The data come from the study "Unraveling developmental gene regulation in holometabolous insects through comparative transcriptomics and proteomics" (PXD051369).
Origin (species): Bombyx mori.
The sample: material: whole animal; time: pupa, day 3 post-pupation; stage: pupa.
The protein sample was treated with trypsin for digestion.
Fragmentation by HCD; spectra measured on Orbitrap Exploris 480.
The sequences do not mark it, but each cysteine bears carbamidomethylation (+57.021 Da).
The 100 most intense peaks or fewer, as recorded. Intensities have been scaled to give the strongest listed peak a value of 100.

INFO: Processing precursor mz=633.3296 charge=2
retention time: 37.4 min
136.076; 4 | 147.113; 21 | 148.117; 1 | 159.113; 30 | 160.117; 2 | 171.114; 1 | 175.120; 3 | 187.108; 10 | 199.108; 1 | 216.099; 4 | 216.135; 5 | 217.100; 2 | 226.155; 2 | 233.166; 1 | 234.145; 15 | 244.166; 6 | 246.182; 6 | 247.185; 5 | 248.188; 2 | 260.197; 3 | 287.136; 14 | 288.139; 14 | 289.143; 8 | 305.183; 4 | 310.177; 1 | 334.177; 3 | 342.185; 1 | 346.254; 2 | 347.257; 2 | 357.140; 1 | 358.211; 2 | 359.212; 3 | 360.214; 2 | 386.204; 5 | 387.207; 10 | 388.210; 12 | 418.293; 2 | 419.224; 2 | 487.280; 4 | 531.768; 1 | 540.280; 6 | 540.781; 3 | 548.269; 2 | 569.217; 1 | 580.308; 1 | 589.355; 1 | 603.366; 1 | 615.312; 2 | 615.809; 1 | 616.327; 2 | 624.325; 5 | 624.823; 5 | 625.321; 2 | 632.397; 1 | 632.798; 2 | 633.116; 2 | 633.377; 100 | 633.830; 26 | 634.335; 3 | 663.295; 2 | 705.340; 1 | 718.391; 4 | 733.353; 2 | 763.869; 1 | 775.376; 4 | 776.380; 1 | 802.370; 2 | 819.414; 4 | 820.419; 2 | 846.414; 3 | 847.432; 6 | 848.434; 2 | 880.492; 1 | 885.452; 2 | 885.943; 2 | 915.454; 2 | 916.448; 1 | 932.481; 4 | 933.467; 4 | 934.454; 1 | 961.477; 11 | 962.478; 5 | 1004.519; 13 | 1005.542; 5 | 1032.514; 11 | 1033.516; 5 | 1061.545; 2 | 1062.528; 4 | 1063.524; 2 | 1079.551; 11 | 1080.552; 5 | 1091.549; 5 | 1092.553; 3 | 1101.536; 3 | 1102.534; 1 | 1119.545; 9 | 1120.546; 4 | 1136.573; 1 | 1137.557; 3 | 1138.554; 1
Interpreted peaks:
147.113 → y1
148.117 → y1+i
159.113 → a2
160.117 → a2+i
187.108 → b2
216.135 → y2-H2O
234.145 → y2
305.183 → y3
334.177 → b3
419.224 → y4
531.768 → y9-NH3^2
540.280 → y9^2
540.781 → y9^2+i
548.269 → y5
603.366 → b5
624.325 → p-H2O^2
624.823 → p-H2O^2+i
625.321 → p-H2O^2+2i
663.295 → y6
718.391 → b6
802.370 → y7-NH3
847.432 → b7
848.434 → b7+i
915.454 → y8-NH3
932.481 → y8
961.477 → b8
962.478 → b8+i
1004.519 → a9
1032.514 → b9
1033.516 → b9+i
1061.545 → y9-H2O
1062.528 → y9-NH3
1063.524 → y9-NH3+i
1079.551 → y9
1080.552 → y9+i
1091.549 → a10
1092.553 → a10+i
1101.536 → b10-H2O
1102.534 → b10-H2O+i
1119.545 → b10
1120.546 → b10+i
Proposed sequence: SVFIRDENASK
Probability correct: 99%
Other candidates: none in contention
Formula: C54H88N16O19
Error: +2.7 ppm
Explained intensity: 43%
Bond coverage: 8 of 10
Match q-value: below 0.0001